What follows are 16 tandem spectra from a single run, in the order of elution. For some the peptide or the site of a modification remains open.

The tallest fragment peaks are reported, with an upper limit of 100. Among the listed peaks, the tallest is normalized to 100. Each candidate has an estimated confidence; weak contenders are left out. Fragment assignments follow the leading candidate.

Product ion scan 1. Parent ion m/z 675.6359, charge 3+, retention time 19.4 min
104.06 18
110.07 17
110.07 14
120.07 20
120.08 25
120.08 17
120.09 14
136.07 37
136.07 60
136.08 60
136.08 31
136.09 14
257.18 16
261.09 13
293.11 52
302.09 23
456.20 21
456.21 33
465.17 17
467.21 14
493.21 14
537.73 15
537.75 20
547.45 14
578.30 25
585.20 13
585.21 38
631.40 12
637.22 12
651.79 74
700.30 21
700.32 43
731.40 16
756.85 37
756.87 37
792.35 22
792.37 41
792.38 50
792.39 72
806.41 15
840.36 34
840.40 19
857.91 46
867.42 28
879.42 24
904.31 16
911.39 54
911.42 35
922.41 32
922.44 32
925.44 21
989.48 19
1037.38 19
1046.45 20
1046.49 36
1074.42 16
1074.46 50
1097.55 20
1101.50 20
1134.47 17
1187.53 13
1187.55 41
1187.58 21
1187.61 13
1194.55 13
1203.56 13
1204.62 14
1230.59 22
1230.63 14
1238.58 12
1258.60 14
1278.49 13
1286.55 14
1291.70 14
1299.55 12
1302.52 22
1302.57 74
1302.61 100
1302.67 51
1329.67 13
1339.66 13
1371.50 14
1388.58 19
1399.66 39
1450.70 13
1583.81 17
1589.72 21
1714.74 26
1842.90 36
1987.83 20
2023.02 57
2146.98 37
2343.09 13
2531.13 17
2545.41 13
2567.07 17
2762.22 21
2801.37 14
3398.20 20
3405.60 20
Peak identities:
  840.36 b8
  911.39 b9 +A
  456.20 b9^2+
  1074.46 b10 +Y
  537.73 b10^2+
  1187.55 b11 +I
  1302.57 b12 +D
  651.79 b12^2+
  700.32 b13^2+ +P
  756.85 b14^2+ +I
  792.38 b15^2+ +A
  857.91 b16^2+ +M
  922.41 b17^2+ +E
  293.11 y2-H2O
  104.06 Imm-M
  110.07 Imm-H
  136.08 Imm-Y
Matches:
- GSRHGSEEAYIDPIAMEY | 99%

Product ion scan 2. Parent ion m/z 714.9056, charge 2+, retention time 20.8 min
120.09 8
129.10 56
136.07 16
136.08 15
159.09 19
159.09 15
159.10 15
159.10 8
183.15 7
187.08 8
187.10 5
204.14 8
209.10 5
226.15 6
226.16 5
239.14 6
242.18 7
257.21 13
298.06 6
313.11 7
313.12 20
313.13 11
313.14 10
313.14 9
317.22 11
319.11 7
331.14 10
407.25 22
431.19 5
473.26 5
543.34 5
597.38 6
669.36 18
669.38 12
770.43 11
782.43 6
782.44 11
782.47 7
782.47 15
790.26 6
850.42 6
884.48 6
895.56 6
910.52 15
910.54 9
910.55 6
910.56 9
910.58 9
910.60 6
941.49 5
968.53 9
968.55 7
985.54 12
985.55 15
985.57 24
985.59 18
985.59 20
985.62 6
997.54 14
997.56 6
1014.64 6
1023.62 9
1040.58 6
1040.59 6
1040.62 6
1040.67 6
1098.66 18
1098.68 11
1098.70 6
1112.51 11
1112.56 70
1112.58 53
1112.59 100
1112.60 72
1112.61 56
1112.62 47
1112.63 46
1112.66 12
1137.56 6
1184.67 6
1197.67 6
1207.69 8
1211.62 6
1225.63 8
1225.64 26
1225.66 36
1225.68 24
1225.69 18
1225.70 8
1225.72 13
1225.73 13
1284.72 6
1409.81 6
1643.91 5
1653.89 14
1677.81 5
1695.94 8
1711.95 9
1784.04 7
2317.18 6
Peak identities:
  204.14 y2 +KG
  317.22 y3 +L
  985.57 y9
  1098.66 y10 +I
  1284.72 y11 +W
  331.14 b3 +GSW
  770.43 b7
  884.48 b8 +N
  997.56 b9 +L
  1112.59 b10 +D
  1225.66 b11 +L
  910.55 y8-H2O
  968.55 y9-NH3
  313.13 b3-H2O
  1207.69 b11-H2O
  1197.67 a11
  159.09 Imm-W
Matches:
- GSWIGLRNLDLKG | 99%

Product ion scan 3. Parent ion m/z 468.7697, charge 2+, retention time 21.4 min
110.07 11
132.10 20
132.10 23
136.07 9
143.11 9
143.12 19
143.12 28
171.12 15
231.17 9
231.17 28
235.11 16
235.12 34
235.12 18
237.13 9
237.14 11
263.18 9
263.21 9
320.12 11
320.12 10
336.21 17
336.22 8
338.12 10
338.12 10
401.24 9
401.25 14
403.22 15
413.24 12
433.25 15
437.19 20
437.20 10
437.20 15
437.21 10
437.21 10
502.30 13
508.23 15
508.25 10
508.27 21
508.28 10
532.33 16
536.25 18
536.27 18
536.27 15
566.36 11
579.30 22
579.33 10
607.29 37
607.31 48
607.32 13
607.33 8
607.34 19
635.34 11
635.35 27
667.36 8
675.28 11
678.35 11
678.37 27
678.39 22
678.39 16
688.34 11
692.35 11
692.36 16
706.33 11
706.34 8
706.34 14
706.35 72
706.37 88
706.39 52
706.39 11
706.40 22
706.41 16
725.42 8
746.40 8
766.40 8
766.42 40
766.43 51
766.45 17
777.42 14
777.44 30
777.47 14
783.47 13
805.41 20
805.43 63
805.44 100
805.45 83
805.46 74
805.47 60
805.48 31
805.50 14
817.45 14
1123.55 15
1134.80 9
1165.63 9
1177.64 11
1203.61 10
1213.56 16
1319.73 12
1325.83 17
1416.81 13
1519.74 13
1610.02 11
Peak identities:
  132.10 y1 +L
  231.17 y2 +V
  566.36 y5 +HVV
  766.43 y7 +CP
  171.12 b2 +GL
  508.23 b5 +CPH
  607.31 b6 +V
  706.37 b7 +V
  805.44 b8 +V
  403.22 b8^2+
  688.34 b7-H2O
  143.12 a2
  579.30 a6
  678.37 a7
  777.44 a8
  336.21 int. HVV
  338.12 int. CPH
  437.20 int. CPHV
  532.33 int. PHVVV
Matches:
- GLCPHVVVL | 90%

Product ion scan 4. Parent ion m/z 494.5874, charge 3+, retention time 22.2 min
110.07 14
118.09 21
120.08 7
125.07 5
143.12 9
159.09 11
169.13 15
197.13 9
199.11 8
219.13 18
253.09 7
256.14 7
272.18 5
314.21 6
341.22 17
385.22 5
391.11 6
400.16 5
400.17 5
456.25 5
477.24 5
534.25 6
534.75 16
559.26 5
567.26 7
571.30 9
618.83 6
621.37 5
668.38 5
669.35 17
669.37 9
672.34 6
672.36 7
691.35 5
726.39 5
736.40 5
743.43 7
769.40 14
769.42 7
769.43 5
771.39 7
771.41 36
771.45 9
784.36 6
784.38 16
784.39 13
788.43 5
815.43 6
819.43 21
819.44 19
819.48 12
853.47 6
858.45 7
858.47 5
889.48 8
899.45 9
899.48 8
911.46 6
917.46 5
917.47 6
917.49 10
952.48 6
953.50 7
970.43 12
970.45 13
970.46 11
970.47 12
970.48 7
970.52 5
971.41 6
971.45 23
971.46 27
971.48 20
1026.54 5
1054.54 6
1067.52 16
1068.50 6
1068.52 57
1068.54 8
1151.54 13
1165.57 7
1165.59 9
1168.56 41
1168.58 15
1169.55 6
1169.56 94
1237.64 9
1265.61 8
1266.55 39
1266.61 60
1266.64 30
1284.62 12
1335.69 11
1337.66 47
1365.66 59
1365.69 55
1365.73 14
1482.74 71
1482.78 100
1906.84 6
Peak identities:
  341.22 y3 +PPK
  456.25 y4 +D
  971.46 y9
  1068.52 y10 +P
  534.75 y10^2+
  1169.56 y11 +T
  1266.61 y12 +P
  256.14 b5^2+
  726.39 b7 +SQ
  1026.54 b10 +GWG
  1335.69 b13 +DPP
  477.24 y9-H2O^2+
  1151.54 y11-H2O
  199.11 b2-NH3
  952.48 b9-NH3
  159.09 Imm-W
  953.50 b9-NH3 isotope
Matches:
- SKPTPSQGWGDPPK | 45%
- NTPPTDSPSKAGPRG | 10%

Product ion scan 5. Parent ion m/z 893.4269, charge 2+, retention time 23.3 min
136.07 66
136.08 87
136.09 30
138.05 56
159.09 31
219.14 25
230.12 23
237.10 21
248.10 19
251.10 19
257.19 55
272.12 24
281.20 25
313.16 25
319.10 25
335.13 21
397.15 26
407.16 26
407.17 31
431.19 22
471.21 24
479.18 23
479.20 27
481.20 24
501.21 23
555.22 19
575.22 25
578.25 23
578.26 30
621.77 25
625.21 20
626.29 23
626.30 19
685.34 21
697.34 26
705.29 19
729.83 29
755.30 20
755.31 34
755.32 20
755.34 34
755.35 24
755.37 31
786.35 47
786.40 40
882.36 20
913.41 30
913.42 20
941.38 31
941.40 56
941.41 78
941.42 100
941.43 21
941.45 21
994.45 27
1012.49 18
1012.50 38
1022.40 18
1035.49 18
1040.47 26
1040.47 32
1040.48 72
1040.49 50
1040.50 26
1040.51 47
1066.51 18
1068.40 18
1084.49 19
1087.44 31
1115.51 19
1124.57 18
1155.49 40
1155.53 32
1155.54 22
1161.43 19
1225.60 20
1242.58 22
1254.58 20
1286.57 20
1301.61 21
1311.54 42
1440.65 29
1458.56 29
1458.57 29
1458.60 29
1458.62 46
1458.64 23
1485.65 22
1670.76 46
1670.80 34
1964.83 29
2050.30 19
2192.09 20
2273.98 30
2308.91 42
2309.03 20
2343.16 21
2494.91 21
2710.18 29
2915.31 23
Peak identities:
  626.29 b6
  755.34 b7 +E
  941.41 b8 +W
  471.21 b8^2+
  1040.48 b9 +V
  1155.49 b10 +D
  578.26 b10^2+
  1242.58 b11 +S
  621.77 b11^2+
  1458.60 b13 +SE
  729.83 b13^2+
  786.35 b14^2+ +L
  1670.76 b15 +V
  1311.54 b12-H2O
  1440.65 b13-H2O
  913.42 a8
  1012.49 a9
  159.09 Imm-W
Matches:
- RPGGEEEWVDSSELVP | 95%

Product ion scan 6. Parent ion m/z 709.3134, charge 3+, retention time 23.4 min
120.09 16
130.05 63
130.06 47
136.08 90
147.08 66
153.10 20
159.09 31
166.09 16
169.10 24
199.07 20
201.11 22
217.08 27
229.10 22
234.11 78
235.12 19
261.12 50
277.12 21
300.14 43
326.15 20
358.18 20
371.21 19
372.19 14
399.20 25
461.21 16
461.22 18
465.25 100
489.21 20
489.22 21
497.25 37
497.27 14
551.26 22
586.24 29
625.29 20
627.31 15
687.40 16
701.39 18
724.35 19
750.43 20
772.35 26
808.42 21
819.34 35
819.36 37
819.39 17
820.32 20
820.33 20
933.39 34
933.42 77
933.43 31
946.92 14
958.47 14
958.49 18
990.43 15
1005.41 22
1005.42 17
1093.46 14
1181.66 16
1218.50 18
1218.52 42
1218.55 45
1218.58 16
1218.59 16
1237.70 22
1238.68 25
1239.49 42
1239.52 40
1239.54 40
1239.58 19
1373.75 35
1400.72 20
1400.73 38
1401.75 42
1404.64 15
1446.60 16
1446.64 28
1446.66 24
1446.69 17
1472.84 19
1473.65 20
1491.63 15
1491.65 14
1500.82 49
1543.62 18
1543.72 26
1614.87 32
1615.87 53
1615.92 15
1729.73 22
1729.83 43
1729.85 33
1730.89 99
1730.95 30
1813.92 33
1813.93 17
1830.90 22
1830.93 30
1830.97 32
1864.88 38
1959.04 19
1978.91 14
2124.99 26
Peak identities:
  147.08 y1 +Q
  234.11 y2 +S
  1005.41 y8
  1239.52 y10 +PH
  819.36 y14^2+
  933.42 y16^2+ +PM
  261.12 b2 +YP
  358.18 b3 +P
  489.21 b4 +M
  946.92 b16^2+
  990.43 b17^2+ +S
  130.05 y1-NH3
  217.08 y2-NH3
  461.22 a4
  300.14 int. MPA
  326.15 int. PPM
  399.20 int. PAMV
  136.08 Imm-Y
  159.09 Imm-W
Matches:
- YPPMPAMVPHHGFEDWSQ | 90%

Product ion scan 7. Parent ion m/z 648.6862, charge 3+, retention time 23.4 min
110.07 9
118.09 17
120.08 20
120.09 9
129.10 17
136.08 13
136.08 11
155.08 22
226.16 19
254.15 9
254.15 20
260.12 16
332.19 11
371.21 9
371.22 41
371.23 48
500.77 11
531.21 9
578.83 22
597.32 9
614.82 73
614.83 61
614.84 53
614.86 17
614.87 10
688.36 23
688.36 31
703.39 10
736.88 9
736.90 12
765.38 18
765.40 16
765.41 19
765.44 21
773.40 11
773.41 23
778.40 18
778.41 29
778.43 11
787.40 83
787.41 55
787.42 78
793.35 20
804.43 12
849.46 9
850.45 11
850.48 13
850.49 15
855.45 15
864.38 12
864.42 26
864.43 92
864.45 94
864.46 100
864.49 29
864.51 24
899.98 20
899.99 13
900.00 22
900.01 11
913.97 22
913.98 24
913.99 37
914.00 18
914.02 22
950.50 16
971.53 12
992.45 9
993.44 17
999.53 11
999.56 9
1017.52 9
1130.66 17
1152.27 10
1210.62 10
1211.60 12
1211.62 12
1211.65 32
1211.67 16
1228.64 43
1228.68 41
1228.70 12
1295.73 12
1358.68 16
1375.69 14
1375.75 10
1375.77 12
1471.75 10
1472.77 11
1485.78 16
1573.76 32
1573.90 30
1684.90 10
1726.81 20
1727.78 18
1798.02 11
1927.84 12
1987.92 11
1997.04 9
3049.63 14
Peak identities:
  118.09 y1 +V
  371.23 y4 +PGV
  1228.64 b10
  614.83 b10^2+
  1375.69 b11 +F
  688.36 b11^2+
  1472.77 b12 +P
  736.88 b12^2+
  787.41 b13^2+ +T
  864.45 b15^2+ +PG
  913.98 b16^2+ +V
  849.46 y15-H2O^2+
  765.44 b6-NH3
  999.53 b8-NH3
  1210.62 b10-H2O
  1211.62 b10-NH3
  1358.68 b11-NH3
  778.40 b13-H2O^2+
  855.45 b15-H2O^2+
  254.15 int. PGV
  120.08 Imm-F
Matches:
- VEQRIRSFPDFPTPGVV | 90%

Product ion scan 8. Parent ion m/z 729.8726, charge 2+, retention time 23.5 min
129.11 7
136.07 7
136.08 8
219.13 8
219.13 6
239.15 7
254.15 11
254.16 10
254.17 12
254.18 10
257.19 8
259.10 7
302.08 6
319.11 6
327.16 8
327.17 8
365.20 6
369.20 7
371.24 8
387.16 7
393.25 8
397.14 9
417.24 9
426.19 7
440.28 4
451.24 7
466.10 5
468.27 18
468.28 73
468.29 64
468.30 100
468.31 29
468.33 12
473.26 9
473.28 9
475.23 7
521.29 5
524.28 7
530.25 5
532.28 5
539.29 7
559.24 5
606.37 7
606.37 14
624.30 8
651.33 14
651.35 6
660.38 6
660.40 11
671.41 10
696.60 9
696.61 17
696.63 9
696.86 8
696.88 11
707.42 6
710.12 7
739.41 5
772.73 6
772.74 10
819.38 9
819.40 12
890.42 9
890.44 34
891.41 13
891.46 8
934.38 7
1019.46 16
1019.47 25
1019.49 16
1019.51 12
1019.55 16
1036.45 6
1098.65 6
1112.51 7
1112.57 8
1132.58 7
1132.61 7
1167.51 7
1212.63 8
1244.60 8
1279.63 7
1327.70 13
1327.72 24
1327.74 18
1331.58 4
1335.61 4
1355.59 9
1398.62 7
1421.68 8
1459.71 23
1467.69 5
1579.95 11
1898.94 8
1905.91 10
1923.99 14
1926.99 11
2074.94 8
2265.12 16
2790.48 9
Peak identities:
  417.24 y3 +REL
  532.28 y4 +D
  819.40 y6 +WT
  890.44 y7 +A
  1019.47 y8 +E
  1132.58 y9 +L
  327.17 b4
  129.11 Imm-R
  891.46 y7 isotope
Matches:
- TGPALEAWTDREL | 90%

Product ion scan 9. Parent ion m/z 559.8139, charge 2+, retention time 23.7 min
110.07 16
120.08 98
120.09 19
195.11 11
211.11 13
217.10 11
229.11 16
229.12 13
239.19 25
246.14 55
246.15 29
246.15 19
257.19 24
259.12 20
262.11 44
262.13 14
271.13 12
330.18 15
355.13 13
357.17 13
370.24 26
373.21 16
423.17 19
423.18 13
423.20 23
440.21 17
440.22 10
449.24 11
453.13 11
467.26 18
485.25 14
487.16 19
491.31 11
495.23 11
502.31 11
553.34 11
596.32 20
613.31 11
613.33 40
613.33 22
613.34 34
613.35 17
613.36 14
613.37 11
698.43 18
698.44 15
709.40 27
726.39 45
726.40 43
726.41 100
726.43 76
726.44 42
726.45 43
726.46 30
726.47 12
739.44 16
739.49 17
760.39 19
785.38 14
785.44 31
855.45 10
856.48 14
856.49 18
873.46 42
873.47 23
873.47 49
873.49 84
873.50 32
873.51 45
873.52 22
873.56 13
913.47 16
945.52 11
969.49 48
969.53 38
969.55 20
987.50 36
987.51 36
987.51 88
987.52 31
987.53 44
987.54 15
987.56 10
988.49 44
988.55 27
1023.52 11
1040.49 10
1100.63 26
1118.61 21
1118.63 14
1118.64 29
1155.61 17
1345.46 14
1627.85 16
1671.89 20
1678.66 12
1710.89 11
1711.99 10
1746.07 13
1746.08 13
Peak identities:
  246.15 y2 +NL
  370.24 b3 +KLQ
  613.33 b5 +DQ
  726.41 b6 +I
  873.49 b7 +F
  987.53 b8 +N
  229.12 y2-NH3
  467.26 b4-H2O
  596.32 b5-NH3
  709.40 b6-NH3
  855.45 b7-H2O
  856.48 b7-NH3
  969.53 b8-H2O
  485.25 b8-H2O^2+
  698.43 a6
  1118.63 p
  120.08 Imm-F
Matches:
- KLQDQIFNL | 80%

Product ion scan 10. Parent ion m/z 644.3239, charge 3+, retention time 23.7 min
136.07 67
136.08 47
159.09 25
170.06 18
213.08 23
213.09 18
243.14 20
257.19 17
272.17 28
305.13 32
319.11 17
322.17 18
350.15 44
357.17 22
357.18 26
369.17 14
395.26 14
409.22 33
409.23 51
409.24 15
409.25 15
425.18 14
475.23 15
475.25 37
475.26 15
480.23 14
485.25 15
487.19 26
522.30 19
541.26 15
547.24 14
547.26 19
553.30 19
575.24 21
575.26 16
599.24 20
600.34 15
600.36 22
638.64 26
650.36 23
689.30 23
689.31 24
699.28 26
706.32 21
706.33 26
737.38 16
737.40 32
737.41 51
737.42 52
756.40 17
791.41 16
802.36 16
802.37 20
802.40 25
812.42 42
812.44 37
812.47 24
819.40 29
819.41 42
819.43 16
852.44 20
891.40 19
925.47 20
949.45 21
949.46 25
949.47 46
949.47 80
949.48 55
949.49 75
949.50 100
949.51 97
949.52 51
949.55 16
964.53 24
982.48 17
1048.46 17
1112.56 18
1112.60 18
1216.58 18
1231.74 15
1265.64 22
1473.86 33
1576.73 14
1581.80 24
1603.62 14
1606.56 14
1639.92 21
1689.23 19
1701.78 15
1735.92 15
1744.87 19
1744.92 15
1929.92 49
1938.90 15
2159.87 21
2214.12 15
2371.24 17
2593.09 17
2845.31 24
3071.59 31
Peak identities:
  409.23 y3 +PRH
  522.30 y4 +I
  650.36 y5 +Q
  737.41 y6 +S
  852.44 y7 +D
  949.48 y8 +P
  475.25 y8^2+
  1112.56 y9 +Y
  1581.80 y13
  791.41 y13^2+
  1744.87 y14 +Y
  350.15 b2 +WY
  706.32 b5 +LEN
  819.40 b6 +I
  982.48 b7 +Y
  689.30 b5-NH3
  802.37 b6-NH3
  638.64 p-NH3^3+
  357.18 int. LEN
  541.26 int. PDSQI
  136.07 Imm-Y
  159.09 Imm-W
Matches:
- WYLENIYPDSQIPRH | 99%

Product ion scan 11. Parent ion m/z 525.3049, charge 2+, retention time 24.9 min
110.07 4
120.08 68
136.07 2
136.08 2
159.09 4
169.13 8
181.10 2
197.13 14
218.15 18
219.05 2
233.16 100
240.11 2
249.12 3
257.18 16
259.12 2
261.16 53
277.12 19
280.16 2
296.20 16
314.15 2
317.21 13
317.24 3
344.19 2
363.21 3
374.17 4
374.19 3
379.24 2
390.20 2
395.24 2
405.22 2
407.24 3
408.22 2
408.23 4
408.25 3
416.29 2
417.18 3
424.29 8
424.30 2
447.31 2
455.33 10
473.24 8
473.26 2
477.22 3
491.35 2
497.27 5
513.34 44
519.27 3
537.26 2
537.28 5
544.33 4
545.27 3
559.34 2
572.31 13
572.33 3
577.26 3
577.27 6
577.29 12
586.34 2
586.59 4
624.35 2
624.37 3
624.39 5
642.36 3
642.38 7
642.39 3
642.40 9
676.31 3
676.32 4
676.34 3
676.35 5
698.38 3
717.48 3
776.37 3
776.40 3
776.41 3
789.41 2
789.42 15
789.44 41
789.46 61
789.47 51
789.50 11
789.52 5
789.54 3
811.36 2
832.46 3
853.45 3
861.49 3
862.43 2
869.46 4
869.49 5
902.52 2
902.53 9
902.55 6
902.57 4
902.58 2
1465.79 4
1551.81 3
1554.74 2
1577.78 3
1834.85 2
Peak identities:
  218.15 y2 +KA
  317.21 y3 +V
  416.29 y4 +V
  513.34 y5 +P
  257.18 y5^2+
  642.38 y6 +E
  789.46 y7 +F
  395.24 y7^2+
  902.53 y8 +L
  261.16 b2 +FL
  408.23 b3 +F
  537.26 b4 +E
  832.46 b7 +PVV
  624.37 y6-H2O
  519.27 b4-H2O
  233.16 a2
  169.13 int. PV-CO
  197.13 int. PV
  249.12 int. FE-CO
  277.12 int. FE
  296.20 int. PVV
  374.17 int. FEP
  390.20 int. LFE
  424.29 int. PVVK
  473.24 int. FEPV
  120.08 Imm-F
Matches:
- FLFEPVVKA | 98%

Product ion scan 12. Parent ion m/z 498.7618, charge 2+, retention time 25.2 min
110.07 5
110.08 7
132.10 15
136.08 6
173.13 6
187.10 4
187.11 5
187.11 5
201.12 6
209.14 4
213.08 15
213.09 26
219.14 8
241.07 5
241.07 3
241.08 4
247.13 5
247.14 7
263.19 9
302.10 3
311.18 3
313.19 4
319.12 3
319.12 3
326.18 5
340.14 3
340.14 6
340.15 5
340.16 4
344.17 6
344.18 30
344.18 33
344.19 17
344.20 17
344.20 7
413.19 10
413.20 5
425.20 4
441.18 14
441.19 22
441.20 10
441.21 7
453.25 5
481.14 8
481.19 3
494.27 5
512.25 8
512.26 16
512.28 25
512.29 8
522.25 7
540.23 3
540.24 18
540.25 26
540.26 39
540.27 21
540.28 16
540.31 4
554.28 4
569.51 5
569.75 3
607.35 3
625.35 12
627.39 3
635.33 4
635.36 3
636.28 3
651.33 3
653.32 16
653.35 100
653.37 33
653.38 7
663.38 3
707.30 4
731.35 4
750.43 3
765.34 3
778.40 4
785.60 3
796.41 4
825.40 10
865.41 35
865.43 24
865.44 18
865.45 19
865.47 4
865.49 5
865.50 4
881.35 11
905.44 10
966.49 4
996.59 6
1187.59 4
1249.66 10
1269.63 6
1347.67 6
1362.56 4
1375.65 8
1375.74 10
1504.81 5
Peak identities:
  132.10 y1 +L
  247.13 y2 +D
  344.18 y3 +P
  796.41 y7
  201.12 b2 +SL
  441.19 b4 +CH
  540.26 b5 +V
  653.35 b6 +L
  865.43 b8 +PD
  326.18 y3-H2O
  778.40 y7-H2O
  522.25 b5-H2O
  635.33 b6-H2O
  173.13 a2
  413.20 a4
  512.26 a5
  625.35 a6
  340.14 int. CHV
Matches:
- SLCHVLPDL | 95%

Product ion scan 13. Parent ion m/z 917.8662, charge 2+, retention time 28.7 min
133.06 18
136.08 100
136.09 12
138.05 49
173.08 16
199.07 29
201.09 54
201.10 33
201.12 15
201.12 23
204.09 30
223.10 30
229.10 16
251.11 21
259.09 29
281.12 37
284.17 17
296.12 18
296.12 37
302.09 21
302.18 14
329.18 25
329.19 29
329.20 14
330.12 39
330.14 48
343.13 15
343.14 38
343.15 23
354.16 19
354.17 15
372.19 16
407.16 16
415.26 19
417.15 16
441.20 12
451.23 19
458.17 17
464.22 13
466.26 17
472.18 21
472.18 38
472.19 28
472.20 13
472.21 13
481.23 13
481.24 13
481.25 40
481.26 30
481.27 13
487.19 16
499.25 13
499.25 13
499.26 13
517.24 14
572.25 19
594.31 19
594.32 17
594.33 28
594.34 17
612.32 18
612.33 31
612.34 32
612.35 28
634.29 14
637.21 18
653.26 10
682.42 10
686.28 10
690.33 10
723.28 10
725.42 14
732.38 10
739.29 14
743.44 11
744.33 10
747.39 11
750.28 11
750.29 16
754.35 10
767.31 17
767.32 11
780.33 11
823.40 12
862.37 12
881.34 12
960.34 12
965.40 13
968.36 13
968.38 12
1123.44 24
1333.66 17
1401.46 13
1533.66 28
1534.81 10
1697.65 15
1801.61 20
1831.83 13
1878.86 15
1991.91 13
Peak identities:
  133.06 y1 +N
  296.12 y2 +Y
  767.31 y6
  201.09 b2 +AE
  330.14 b3 +E
  572.25 b5 +LE
  407.16 y3-H2O
  750.28 y6-NH3
  136.08 Imm-Y
Matches:
- AEELESYMDPMNEYN | 90%

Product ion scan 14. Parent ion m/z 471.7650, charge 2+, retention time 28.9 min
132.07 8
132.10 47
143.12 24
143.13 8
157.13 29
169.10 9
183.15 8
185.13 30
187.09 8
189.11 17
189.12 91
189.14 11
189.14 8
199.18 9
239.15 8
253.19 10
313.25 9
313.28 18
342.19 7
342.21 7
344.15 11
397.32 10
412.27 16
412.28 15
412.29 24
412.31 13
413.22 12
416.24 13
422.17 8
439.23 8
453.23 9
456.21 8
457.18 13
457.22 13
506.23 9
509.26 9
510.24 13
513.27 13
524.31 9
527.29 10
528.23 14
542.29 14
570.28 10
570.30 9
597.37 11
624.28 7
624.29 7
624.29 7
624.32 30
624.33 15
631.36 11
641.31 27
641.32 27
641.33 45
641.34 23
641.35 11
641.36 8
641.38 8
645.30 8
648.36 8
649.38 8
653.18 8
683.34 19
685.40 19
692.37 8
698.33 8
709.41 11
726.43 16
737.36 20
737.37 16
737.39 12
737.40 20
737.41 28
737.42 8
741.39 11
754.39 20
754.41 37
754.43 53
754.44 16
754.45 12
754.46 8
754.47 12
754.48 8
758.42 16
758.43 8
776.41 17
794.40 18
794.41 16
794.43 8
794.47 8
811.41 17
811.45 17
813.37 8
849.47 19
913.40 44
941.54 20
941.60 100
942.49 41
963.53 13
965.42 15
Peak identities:
  132.10 y1 +L
  189.12 y2 +G
  416.24 y4 +NI
  645.30 y6 +DN
  758.42 y7 +L
  185.13 b2 +AL
  527.29 b5 +LDN
  641.32 b6 +N
  754.41 b7 +I
  811.45 b8 +G
  513.27 y5-NH3
  741.39 y7-NH3
  509.26 b5-H2O
  510.24 b5-NH3
  624.29 b6-NH3
  737.39 b7-NH3
  794.41 b8-NH3
  157.13 a2
Matches:
- ALLDNNIGL | 85%

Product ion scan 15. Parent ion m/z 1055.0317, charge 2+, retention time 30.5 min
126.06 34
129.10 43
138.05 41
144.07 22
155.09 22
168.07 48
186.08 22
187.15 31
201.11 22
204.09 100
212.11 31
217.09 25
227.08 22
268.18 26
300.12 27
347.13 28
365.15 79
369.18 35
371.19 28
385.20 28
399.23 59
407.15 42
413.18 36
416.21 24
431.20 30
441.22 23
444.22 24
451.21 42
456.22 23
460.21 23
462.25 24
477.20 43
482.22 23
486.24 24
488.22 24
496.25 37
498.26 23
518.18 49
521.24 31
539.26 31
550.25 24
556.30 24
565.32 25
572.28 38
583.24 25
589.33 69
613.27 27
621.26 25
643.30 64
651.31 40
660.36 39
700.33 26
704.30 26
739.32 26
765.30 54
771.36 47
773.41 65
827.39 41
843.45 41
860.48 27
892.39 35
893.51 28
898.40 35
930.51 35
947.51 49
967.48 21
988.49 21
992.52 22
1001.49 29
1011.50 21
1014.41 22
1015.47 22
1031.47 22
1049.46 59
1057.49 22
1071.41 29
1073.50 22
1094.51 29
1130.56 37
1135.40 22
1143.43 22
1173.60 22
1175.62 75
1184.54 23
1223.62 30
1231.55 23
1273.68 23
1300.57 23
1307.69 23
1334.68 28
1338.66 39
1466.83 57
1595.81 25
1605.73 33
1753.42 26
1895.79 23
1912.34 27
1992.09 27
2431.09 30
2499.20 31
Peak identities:
  589.33 y6
  660.36 y7 +A
  860.48 y9 +SL
  947.51 y10 +S
  1175.62 y12 +DL
  1338.66 y13 +Y
  1595.81 y15 +EQ
  300.12 b3 +DPS
  643.30 b6 +TLE
  771.36 b7 +Q
  1049.46 b9 +YD
  572.28 y6-NH3
  843.45 y9-NH3
  930.51 y10-NH3
  988.49 y19-H2O^2+
  496.25 b5-H2O
  1231.55 b11-H2O
  371.19 int. LEQ
  399.23 int. PSTL
  416.21 int. AKSE
Matches:
- DPSTLEQYDLSSLAKSEGGL-[Amidated] | 99%

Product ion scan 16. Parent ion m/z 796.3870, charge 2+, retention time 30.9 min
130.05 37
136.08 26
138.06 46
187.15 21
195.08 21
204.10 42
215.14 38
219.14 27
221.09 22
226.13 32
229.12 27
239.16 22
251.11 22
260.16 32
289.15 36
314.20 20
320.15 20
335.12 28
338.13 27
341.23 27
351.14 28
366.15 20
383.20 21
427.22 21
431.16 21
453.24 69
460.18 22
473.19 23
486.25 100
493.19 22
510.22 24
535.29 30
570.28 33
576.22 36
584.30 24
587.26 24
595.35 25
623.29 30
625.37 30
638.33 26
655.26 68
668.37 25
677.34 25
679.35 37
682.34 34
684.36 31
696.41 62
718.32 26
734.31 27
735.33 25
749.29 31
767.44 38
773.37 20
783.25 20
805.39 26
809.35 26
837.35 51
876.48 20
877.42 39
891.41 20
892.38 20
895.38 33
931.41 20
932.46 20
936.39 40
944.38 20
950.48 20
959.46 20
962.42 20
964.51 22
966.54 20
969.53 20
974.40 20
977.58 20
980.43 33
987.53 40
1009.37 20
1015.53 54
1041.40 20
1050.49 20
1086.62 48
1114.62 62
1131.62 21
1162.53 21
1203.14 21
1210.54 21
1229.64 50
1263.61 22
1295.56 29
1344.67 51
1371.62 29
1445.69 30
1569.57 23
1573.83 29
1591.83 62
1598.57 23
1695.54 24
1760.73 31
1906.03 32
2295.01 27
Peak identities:
  260.16 y2 +IQ
  486.25 y4 +PE
  682.34 y13^2+
  229.12 b2 +EV
  623.29 b6
  809.35 b8 +AD
  1445.69 b14
  130.05 y1-NH3
Matches:
- EVSHVAADPEAPEIQ | 55%
- WVSLTPEEFDQLQ | 15%

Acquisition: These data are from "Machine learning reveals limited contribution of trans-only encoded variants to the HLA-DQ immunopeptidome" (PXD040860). The sample is from Homo sapiens. The samples were not digested with a protease. Note that the instrument was TripleTOF 5600.